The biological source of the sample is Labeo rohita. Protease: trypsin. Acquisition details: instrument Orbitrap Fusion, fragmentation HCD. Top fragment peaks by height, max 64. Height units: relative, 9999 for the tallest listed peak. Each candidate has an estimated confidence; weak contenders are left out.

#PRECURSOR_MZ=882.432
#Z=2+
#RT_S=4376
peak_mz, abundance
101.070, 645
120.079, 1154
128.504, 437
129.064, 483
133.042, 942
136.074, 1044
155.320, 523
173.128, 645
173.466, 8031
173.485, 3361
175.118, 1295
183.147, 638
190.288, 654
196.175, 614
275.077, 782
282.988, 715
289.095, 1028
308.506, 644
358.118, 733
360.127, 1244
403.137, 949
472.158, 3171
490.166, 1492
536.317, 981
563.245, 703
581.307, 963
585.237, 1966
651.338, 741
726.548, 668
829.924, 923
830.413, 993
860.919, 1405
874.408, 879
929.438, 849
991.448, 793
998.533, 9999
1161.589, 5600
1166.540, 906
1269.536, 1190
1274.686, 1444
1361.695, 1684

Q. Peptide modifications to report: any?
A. Yes, the peptide bears carbamylation on the N-terminus and carbamidomethylation on C2.

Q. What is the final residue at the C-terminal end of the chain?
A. R, arginine.

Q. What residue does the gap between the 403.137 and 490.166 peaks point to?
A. A difference of 87.029 is observed; it matches serine (S), residue mass 87.032.

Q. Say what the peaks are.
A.
175.118	y1
536.317	y4
651.338	y5
998.533	y8
1161.589	y9
581.307	y9^2
1274.686	y10
1361.695	y11
275.077	b2
403.137	b3
490.166	b4
472.158	b4-18
585.237	b5-18
289.095	int(C(+57.02)Q)
101.070	Imm-Q
133.042	Imm-C(cam)
136.074	Imm-Y

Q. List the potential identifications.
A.
#1 (+43.01)-AC(+57.02)QSIYPLHDVYVR (prob. 0.90)